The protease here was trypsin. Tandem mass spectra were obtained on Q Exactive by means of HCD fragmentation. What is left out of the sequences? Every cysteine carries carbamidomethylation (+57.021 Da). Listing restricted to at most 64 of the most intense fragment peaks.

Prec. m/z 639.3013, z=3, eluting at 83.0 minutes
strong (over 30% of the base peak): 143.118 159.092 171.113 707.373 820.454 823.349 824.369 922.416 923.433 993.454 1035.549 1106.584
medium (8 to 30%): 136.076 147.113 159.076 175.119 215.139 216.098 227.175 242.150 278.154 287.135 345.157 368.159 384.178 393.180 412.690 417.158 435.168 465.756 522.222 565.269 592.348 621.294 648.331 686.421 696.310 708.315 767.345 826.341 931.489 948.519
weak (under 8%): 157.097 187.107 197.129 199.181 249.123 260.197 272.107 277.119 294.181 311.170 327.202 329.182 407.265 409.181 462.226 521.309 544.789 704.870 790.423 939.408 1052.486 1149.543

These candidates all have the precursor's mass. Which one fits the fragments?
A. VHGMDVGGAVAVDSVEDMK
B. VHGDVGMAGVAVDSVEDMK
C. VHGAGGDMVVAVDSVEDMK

The answer is B. Matching b and y ions: 14 for A, 19 for B and 13 for C.

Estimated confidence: 99%
Assigned peaks:
- 147.113: y1
- 278.154: y2
- 393.180: y3
- 522.222: y4
- 621.294: y5
- 708.315: y6
- 823.349: y7
- 922.416: y8
- 993.454: y9
- 1149.543: y11
- 409.181: b4
- 565.269: b6
- 696.310: b7
- 767.345: b8
- 384.178: b8 2+
- 824.369: b9
- 412.690: b9 2+
- 923.433: b10
- 462.226: b10 2+
- 327.202: int(GVAV)
Likely also present: AVASQLDANFLK, 2+, precursor 638.85. Ions: b2 171.113, b3 242.150, y2 260.197, b4 329.182, y3 407.265, y4 521.309, y5 592.348, y6 707.373, y7 820.454, y8 948.519, y9 1035.549, y10 1106.584